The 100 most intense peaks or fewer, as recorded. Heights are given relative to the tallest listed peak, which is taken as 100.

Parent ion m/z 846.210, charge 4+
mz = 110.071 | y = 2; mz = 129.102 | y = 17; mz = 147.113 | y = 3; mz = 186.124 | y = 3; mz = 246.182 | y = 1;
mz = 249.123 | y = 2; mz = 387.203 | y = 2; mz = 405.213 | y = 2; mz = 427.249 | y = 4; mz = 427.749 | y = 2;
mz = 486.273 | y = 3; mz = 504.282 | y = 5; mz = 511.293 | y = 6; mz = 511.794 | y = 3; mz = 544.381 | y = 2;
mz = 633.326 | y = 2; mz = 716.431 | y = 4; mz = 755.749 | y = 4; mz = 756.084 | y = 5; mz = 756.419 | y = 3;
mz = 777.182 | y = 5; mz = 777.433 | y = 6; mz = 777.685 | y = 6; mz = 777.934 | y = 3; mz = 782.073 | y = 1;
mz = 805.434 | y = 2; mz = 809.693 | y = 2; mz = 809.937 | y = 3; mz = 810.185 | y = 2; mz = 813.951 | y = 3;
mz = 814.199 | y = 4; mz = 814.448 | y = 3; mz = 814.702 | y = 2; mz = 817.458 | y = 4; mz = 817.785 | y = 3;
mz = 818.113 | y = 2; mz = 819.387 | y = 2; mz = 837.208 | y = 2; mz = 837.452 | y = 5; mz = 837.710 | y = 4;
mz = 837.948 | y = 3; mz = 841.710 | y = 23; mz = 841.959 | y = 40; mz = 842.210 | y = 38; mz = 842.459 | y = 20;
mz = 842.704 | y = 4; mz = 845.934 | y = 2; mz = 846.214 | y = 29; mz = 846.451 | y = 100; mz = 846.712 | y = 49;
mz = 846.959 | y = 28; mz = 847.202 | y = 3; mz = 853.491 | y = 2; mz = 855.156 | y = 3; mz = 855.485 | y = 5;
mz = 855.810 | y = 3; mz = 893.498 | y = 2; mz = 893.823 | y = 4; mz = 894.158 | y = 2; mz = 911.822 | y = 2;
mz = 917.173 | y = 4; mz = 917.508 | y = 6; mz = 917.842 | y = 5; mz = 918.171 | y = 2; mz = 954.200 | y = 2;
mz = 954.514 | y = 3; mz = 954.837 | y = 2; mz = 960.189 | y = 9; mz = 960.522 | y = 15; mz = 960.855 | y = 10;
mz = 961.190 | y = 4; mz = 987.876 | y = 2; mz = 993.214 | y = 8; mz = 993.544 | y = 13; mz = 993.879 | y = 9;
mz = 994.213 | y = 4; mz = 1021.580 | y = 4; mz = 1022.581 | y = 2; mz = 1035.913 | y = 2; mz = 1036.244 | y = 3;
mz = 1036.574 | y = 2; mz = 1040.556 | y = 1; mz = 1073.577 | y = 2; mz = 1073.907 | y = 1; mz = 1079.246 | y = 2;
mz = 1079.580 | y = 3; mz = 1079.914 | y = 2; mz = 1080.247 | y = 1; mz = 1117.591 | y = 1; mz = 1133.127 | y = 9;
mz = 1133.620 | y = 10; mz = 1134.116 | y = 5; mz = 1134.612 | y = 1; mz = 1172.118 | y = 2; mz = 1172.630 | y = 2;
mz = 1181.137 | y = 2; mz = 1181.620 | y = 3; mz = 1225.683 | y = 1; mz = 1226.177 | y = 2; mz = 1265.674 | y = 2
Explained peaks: 147.11 = y(1) +K | 246.18 = y(2) +V | 544.38 = y(5) +GKL | 716.43 = y(7) +GD | 853.49 = y(8) +H | 427.25 = y(8)++ | 1021.58 = y(10) +PA | 511.29 = y(10)++ | 1133.13 = y(21)++ | 755.75 = y(21)+++ | 1225.68 = y(23)++ +GK | 817.46 = y(23)+++ | 855.16 = y(24)+++ +I | 893.50 = y(25)+++ +D | 917.17 = y(26)+++ +A | 960.19 = y(27)+++ +E | 993.21 = y(28)+++ +V | 1035.91 = y(29)+++ +K | 777.18 = y(29)++++ | 813.95 = y(30)++++ +F | 405.21 = b(3) +EFK | 504.28 = b(4) +V | 633.33 = b(5) +E | 819.39 = b(7) +AD | 1117.59 = b(10) +IGK | 1181.14 = b(21)++ | 1079.25 = b(30)+++ | 129.10 = y(1)-H2O | 387.20 = b(3)-H2O | 486.27 = b(4)-H2O | 1172.12 = b(21)-H2O++ | 249.12 = a(2) | 841.71 = precursor-H2O++++ | 841.96 = precursor-NH3++++ | 846.21 = precursor++++ | 186.12 = int. GK | 110.07 = immonium H | 427.75 = y(8)++ isotope | 511.79 = y(10)++ isotope | 756.08 = y(21)+++ isotope | 756.42 = y(21)+++ 2nd isotope | 777.43 = y(29)++++ isotope | 777.69 = y(29)++++ 2nd isotope | 777.93 = y(29)++++ 3rd isotope | 814.20 = y(30)++++ isotope | 814.45 = y(30)++++ 2nd isotope | 814.70 = y(30)++++ 3rd isotope | 817.79 = y(23)+++ isotope | 818.11 = y(23)+++ 2nd isotope | 842.21 = precursor-NH3++++ isotope | 842.46 = precursor-NH3++++ 2nd isotope | 842.70 = precursor-NH3++++ 3rd isotope | 855.49 = y(24)+++ isotope | 917.51 = y(26)+++ isotope | 917.84 = y(26)+++ 2nd isotope | 918.17 = y(26)+++ 3rd isotope | 960.52 = y(27)+++ isotope | 960.86 = y(27)+++ 2nd isotope | 961.19 = y(27)+++ 3rd isotope | 993.54 = y(28)+++ isotope | 993.88 = y(28)+++ 2nd isotope | 994.21 = y(28)+++ 3rd isotope | 1022.58 = y(10) isotope | 1036.24 = y(29)+++ isotope | 1036.57 = y(29)+++ 2nd isotope | 1079.58 = b(30)+++ isotope | 1079.91 = b(30)+++ 2nd isotope | 1080.25 = b(30)+++ 3rd isotope | 1133.62 = y(21)++ isotope | 1134.12 = y(21)++ 2nd isotope | 1134.61 = y(21)++ 3rd isotope | 1172.63 = b(21)-H2O++ isotope | 1226.18 = y(23)++ isotope
Sequences that fit:
* EFKVEADIGKPQIAYRETITAPAHGDGKLVK (confidence 0.99)
Modifications: none; Chemical formula: C152H245N41O46; Calculated monoisotopic mass: 3380.8092 Da; Bond coverage: 15 of 30; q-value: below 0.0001; Species: Akkermansia muciniphila; Measured neutral mass: 3380.811 Da

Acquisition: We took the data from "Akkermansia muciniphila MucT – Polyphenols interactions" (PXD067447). This sample is of Akkermansia muciniphila ATCC BAA-835 origin. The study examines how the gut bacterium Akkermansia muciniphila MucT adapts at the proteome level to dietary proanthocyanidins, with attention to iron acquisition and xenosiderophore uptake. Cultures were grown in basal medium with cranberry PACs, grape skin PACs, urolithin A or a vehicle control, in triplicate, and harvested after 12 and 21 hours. The protein sample was treated with trypsin for digestion. Data were collected with HCD fragmentation on Orbitrap Exploris 480.